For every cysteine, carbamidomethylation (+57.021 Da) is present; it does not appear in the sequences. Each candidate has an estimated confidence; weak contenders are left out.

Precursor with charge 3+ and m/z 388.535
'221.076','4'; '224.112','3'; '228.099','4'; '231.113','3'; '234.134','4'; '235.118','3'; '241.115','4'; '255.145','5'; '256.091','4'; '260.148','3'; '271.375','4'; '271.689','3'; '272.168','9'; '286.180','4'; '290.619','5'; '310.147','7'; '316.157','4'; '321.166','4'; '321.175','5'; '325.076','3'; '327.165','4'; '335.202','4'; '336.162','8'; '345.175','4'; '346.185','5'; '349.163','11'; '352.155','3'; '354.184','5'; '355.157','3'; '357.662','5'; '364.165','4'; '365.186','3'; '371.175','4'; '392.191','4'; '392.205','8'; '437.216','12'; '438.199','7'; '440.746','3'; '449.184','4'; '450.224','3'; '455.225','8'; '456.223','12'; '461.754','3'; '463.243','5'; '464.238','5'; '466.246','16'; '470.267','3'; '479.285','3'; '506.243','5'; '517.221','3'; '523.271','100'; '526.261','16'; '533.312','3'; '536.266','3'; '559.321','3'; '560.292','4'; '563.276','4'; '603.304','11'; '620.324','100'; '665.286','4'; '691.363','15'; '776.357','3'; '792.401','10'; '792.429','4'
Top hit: QGSVTAPGGHPR
ID confidence: near certain, 99%
Modified residues: none; Elemental formula: C48H78N18O16; Theoretical neutral mass: 1162.5843 Da; Intensity explained: 65%; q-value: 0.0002; Source protein: Protein PRRC2A (PRRC2A, P48634); Protein's organism: Homo sapiens; Observed mass: 1162.583 Da; Residues whose order the peaks leave open: Q1-V4, G9-H10, P11-R12
What each peak is:
620.324: y6
523.271: y5
526.261: b6-H2O
466.246: y4
691.363: y7
603.304: y6-NH3
349.163: internal PGGH
792.401: y8
272.168: y2
392.205: y3-NH3
455.225: b5-H2O
438.199: b10-NH3^2
255.145: y2-NH3
346.185: y7^2
354.184: b4-H2O
506.243: y5-NH3
256.091: b3-NH3
345.175: internal GSVT
327.165: internal TAPG
235.118: internal HP
355.157: b4-NH3

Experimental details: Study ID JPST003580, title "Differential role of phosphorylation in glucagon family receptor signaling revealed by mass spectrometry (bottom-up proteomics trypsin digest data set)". organism=Homo sapiens. The study asks which C-terminal tail residues of glucagon-family class B1 GPCRs (GCGR, GIPR, GLP-1R) become phosphorylated after agonist stimulation. In this bottom-up dataset, HEK293-derived cells transiently expressing FLAG-tagged GCGR or GIPR were stimulated for 10 min with 1 µM native peptide agonist or DMSO vehicle. In a further GCGR experiment, cells were treated with a biotinylated agonist or antagonist and the receptor was enriched on streptavidin. Receptors were immunoprecipitated or enriched and digested with trypsin for phosphopeptide quantification. Experimental condition: strain: FreeStyle 293-F; material: cells; treatment: biotinylated GCGR agonist; dose: 1 µM; time: 10 min. Proteolytic enzyme: trypsin.